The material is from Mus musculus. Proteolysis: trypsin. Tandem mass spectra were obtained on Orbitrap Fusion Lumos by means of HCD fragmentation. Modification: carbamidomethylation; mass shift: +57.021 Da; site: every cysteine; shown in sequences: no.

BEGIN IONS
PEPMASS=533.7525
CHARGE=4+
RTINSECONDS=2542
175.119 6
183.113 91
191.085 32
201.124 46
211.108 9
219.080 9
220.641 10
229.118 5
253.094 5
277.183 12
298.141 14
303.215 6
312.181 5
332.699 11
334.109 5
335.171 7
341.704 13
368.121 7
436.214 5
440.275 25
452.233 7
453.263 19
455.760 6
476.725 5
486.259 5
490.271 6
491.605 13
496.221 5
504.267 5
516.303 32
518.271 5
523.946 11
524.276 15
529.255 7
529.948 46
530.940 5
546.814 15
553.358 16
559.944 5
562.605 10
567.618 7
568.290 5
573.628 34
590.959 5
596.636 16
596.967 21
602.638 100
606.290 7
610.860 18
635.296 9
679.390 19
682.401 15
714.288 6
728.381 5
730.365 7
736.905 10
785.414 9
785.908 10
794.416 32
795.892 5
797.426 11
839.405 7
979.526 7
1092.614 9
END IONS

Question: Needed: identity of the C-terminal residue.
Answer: K = lysine.

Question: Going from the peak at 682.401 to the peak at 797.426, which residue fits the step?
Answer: Subtraction gives 115.025, which matches the residue mass of aspartate (D) (115.027).

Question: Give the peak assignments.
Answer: 303.215 is y(2) | 440.275 is y(3) | 220.641 is y(3)²⁺ | 553.358 is y(4) | 277.183 is y(4)²⁺ | 682.401 is y(5) | 341.704 is y(5)²⁺ | 797.426 is y(6) | 455.760 is y(7)²⁺ | 728.381 is y(11)²⁺ | 562.605 is y(13)³⁺ | 606.290 is y(14)³⁺ | 635.296 is y(15)³⁺ | 476.725 is y(15)⁴⁺ | 229.118 is b(2) | 332.699 is y(5)-H2O²⁺ | 979.526 is y(8)-H3PO4 | 490.271 is y(8)-H3PO4²⁺ | 1092.614 is y(9)-H3PO4 | 546.814 is y(9)-H3PO4²⁺ | 610.860 is y(10)-H3PO4²⁺ | 679.390 is y(11)-H3PO4²⁺ | 736.905 is y(12)-H3PO4²⁺ | 794.416 is y(13)-H3PO4²⁺ | 211.108 is b(2)-H2O | 298.141 is b(3)-H2O | 201.124 is a(2) | 529.255 is precursor-H2O⁴⁺ | 334.109 is SMD internal | 368.121 is DDH internal

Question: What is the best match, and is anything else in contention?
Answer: EVSMDDHKLS[Phospho]LDELHRK [99%]